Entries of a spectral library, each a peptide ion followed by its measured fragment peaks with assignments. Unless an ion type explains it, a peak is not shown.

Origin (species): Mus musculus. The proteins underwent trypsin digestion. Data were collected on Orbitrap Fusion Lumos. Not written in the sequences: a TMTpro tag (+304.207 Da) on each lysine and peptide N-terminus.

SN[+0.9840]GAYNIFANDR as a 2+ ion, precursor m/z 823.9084
112.087 6 imm. R-NH3
120.081 11 imm. F
136.075 17 imm. Y
158.092 9 y1-NH3
175.119 100 y1
273.119 10 y2-NH3
278.113 11 internal YN
290.146 9 y2
305.214 25 tag ion
387.162 16 y3-NH3
392.246 12 b1
404.187 5 y3
475.226 12 y4
507.273 28 b2
564.295 6 b3
605.267 6 y5-NH3
607.336 10 a4
622.296 12 y5
635.332 29 b4
735.378 6 y6
770.399 5 a5
798.397 15 b5
832.395 6 y7-NH3
912.436 36 b6
1025.521 7 b7
1140.540 48 y10
Certainty: 99%

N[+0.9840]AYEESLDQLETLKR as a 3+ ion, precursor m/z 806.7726
136.075 8 imm. Y
175.118 28 y1
229.117 6 internal LD
305.214 29 tag ion
411.279 13 y4++
420.240 100 b1
491.276 18 b2
654.343 13 b3
783.383 13 b4
818.465 13 y11++
821.549 22 y4
912.426 17 b5
950.592 16 y5
999.456 14 b6
1063.677 9 y6
1191.734 54 y7
1227.568 30 b8
1306.756 22 y8
1506.876 23 y10
1635.920 10 y11
1999.059 47 y14
Certainty: 99%

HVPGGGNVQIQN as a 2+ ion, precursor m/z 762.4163
197.127 4 internal VP
214.154 3 internal QI-CO
242.149 12 internal QI
243.107 22 y2-H2O
261.118 10 y2
305.213 5 tag ion
342.178 2 internal NVQ
383.166 9 internal PGGGN
405.231 5 b6++
414.277 9 a1
442.272 50 b1
482.234 12 internal PGGGNV
513.344 13 a2
541.340 100 b2
632.356 2 b10++
638.388 2 b3
752.434 2 b5
809.457 3 b6
895.504 6 a7
923.498 92 b7
966.464 2 y10-NH3
983.487 3 y10
994.572 26 a8
1022.566 61 b8
1122.629 9 a9
1133.602 7 b9-NH3
1150.624 56 b9
1263.699 3 b10
Certainty: 99%